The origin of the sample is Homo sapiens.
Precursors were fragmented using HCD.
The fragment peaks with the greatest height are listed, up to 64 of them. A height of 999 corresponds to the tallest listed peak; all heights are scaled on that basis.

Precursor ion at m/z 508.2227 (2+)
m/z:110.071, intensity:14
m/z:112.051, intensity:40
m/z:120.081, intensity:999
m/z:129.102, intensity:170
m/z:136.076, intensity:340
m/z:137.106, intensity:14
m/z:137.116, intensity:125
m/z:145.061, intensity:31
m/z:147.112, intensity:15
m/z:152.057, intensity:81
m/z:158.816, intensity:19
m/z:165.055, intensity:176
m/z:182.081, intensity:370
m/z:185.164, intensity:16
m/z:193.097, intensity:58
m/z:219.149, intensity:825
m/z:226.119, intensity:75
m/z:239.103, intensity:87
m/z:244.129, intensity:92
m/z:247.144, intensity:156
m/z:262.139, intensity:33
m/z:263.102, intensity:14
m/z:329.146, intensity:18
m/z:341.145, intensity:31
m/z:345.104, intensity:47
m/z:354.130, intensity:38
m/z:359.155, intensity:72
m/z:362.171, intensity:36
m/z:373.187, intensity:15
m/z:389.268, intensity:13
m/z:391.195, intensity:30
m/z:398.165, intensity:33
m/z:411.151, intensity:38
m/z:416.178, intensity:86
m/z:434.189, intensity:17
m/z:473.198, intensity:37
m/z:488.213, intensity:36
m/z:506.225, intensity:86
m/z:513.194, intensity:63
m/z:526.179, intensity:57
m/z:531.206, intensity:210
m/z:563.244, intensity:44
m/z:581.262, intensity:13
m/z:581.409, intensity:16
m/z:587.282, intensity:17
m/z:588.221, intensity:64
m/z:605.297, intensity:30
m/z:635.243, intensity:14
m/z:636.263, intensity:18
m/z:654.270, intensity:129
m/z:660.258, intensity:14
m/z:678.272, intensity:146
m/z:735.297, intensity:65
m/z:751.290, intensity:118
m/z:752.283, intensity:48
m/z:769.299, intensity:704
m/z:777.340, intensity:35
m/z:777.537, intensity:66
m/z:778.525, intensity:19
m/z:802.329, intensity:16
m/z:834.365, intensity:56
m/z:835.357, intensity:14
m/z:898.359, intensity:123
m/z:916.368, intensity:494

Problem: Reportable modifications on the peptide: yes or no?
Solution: Yes. Present: deamidation on N7.

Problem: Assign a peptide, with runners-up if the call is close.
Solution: VFDKDGN(deam)GY
Conf.: very strong, 99%

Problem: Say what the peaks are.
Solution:
- imm F, 120.081
- a2, 219.149
- y7, 769.299
- y8, 916.368
- y1, 182.081
- imm Y, 136.076
- b2, 247.144
- y6, 654.270
- y8-H2O, 898.359
- y7-H2O, 751.290
- int DK, 244.129
- y2, 239.103
- int DKDG, 416.178
- int FDKD, 506.225
- int DKD, 359.155
- y5, 526.179
- b8, 834.365
- int DGN(deam)G, 345.104
- y3, 354.130
- y4, 411.151
- b3, 362.171
- b7, 777.340
- int FDK, 391.195
- b5, 605.297
- y6-H2O, 636.263
- b5-H2O, 587.282
- int FD, 263.102

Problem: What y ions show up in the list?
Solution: y1, y2, y3, y4, y5, y6, y7 and y8.

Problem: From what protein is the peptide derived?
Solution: Calmodulin-1 (CALM1, P0DP23), residues 92 to 100; it is shared, with other genes numbering 2.

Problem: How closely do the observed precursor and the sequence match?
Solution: Calculated m/z 508.2220 implies an error of +1.4 ppm.